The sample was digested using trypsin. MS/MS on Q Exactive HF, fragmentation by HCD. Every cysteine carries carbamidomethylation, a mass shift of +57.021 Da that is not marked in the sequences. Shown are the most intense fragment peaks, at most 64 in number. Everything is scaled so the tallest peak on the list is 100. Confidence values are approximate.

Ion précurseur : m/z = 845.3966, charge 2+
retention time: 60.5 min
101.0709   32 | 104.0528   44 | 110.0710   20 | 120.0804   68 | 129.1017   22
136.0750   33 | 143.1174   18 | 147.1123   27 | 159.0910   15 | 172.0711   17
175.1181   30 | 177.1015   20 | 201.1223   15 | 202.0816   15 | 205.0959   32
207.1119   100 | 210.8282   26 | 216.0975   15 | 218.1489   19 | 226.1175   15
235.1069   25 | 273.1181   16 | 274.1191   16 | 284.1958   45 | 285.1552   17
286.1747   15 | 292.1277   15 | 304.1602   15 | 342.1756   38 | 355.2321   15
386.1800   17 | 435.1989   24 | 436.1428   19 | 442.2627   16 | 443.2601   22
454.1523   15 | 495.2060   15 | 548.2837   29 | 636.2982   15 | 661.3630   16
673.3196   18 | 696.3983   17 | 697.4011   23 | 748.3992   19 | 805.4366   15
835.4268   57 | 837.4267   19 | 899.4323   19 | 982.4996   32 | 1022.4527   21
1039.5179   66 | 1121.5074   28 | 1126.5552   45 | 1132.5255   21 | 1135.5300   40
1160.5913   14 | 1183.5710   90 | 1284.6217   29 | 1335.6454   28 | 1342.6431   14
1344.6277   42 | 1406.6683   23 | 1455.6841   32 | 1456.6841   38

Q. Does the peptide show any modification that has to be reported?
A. The answer is no.

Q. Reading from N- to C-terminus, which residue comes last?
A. Arginine (R)

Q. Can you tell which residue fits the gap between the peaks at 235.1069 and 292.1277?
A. The spacing comes out at 57.0208. That corresponds to glycine (G), residue mass 57.0215.

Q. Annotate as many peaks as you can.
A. 104.0528 imm M | 120.0804 imm F | 172.0711 internal GGG | 175.1181 y1 | 177.1015 internal FG-CO | 201.1223 internal SL | 202.0816 internal GSG | 205.0959 internal FG | 207.1119 a2 | 216.0975 internal GGT | 235.1069 b2 | 273.1181 internal GGGT | 274.1191 b3-H2O | 292.1277 b3 | 304.1602 y2 | 435.1989 y3 | 548.2837 y4 | 661.3630 y5 | 748.3992 y6 | 835.4268 y7 | 982.4996 y8 | 1039.5179 y9 | 1126.5552 y10 | 1183.5710 y11 | 1284.6217 y12 | 1455.6841 y15 | 1456.6841 y15 isotope

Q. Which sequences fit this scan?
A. SFGGGTGSGFSSLLMER (prob. 99%)

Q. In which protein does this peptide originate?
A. Tubulin alpha chain (LOC116296994, A0A6P8HZX0, Actinia tenebrosa), residues 140 to 156; it is shared, with other genes numbering 2.

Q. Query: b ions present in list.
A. b2 and b3.

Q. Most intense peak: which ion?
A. Identity of m/z 207.1119: a2 - the first 2 residues (SF), charge 1+, minus CO.